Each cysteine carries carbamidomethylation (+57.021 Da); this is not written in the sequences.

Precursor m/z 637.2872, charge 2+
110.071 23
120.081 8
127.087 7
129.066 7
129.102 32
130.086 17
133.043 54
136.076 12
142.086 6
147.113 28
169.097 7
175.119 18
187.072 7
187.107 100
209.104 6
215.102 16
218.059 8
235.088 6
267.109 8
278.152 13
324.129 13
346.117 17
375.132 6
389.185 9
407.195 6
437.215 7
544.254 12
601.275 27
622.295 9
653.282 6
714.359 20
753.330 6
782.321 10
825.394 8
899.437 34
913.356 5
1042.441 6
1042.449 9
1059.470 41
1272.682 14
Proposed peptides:
- DVCGQLGHEMK, 0.99
Modifications: only the fixed ones; Calculated monoisotopic mass: 1272.5591 Da; Mass error: +0.6 ppm; Intensity explained: 78%; Peptide ends: one end was not made by the enzyme
Fragment matches:
y1: 147.113
y2: 278.152
y3: 407.195
y4: 544.254
y5: 601.275
y6: 714.359
y8: 899.437
y9: 1059.470
b2: 215.102
b3: 375.132
y1-H2O: 129.102
y1-NH3: 130.086
y3-H2O: 389.185
y7-NH3: 825.394
y9-NH3: 1042.441
a2: 187.107
int(CG): 218.059
int(HE): 267.109
int(GHE): 324.129
int(CGQ): 346.117
int(LGHE): 437.215
immonium H: 110.071
immonium C(cam): 133.043

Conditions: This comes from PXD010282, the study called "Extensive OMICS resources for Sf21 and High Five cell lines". The study covers Spodoptera frugiperda and Trichoplusia ni. The sample: strain: Sf21; material: cells; extract: tryptic peptides, high pH reversed-phase prefractionated; method: MaxQuant Andromeda peak list, HCD FTMS. enzyme=trypsin. Where isotope peaks gave a fragment's charge, it was converted to its singly charged m/z.